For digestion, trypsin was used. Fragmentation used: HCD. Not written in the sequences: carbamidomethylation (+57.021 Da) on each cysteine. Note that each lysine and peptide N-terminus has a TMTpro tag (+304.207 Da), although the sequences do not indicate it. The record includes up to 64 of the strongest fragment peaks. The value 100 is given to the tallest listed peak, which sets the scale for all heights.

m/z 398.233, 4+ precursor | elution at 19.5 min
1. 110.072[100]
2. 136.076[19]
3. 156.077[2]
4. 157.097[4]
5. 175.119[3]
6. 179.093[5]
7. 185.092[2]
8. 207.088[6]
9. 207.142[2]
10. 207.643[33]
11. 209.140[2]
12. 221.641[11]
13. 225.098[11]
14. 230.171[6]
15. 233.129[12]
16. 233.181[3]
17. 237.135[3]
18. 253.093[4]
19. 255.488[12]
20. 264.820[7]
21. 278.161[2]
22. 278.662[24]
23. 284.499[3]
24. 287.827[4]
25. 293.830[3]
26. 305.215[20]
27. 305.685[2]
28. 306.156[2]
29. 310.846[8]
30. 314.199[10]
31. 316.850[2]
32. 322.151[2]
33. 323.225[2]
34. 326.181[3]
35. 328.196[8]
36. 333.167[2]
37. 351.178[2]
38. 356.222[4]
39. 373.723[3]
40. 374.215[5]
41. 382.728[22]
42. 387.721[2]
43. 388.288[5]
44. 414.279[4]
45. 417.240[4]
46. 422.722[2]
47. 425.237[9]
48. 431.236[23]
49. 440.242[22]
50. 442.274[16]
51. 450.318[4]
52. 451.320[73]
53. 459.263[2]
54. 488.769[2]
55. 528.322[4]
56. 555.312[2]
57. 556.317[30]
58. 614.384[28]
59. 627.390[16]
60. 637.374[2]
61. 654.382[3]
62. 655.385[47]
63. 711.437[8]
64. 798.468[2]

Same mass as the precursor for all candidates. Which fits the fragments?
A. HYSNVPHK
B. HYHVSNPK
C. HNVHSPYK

Select C (HNVHSPYK). In terms of matched b and y ions, the counts are 3 for A, 3 for B and 16 for C.

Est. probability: 0.99
Fragment assignments:
451.320  y(1)
614.384  y(2)
711.437  y(3)
356.222  y(3)++
798.468  y(4)
442.274  b(1)
221.641  b(1)++
556.317  b(2)
278.662  b(2)++
655.385  b(3)
328.196  b(3)++
264.820  b(4)+++
440.242  b(5)++
293.830  b(5)+++
488.769  b(6)++
326.181  b(6)+++
459.263  y(5)-H2O++
637.374  b(3)-H2O
387.721  b(4)-H2O++
431.236  b(5)-H2O++
414.279  a(1)
528.322  a(2)
627.390  a(3)
157.097  SP-CO internal
185.092  SP internal
207.088  HS-H2O internal
209.140  VH-CO internal
225.098  HS internal
237.135  VH internal
322.151  HSP internal
351.178  NVH internal
110.072  immonium H
136.076  immonium Y
305.215  tag ion